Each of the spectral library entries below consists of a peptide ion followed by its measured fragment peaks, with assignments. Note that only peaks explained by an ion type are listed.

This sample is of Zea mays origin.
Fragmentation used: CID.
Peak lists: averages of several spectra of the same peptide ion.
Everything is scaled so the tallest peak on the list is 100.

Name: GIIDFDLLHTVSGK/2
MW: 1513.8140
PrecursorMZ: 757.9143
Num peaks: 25
291.160 25 y3
378.124 11 int(DFD)
390.228 15 y4
399.219 36 b4
491.275 35 y5
546.284 15 b5
558.799 27 y10++
616.312 49 y11++
628.332 82 y6
661.312 28 b6
663.847 14 y12-H2O++
672.852 100 y12++
729.388 18 y13++
741.412 57 y7
746.393 15 a7
748.901 21 precursor-H2O++
749.399 28 precursor-NH3++
774.393 26 b7
854.498 41 y8
969.525 61 y9
1024.532 15 b9
1116.593 36 y10
1125.574 8 b10
1231.618 62 y11
1344.699 17 y12
Chance of being right: 99%

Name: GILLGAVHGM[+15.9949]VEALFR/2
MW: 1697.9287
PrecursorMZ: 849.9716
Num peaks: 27
284.189 13 b3
341.208 14 int(LGAV)
506.306 18 y4
525.340 37 b6
538.266 24 y9++
555.801 8 y10-CH4SO++
587.796 19 y10++
596.409 8 a7
623.312 7 y11++
624.398 11 b7
635.353 16 y5
676.372 8 y13-CH4SO++
708.364 10 y13++
732.919 13 y14-CH4SO++
733.461 11 a8
734.412 33 y6
761.456 23 b8
764.906 16 y14++
817.453 7 y7-CH4SO
817.960 100 precursor-CH4SO++
821.450 9 y15++
840.971 10 precursor-H2O++
841.465 17 precursor-H2O++ isotope
938.464 29 y8
1011.533 27 y9-CH4SO
1075.517 32 y9
1238.648 17 y12-CH4SO
Chance of being right: 99%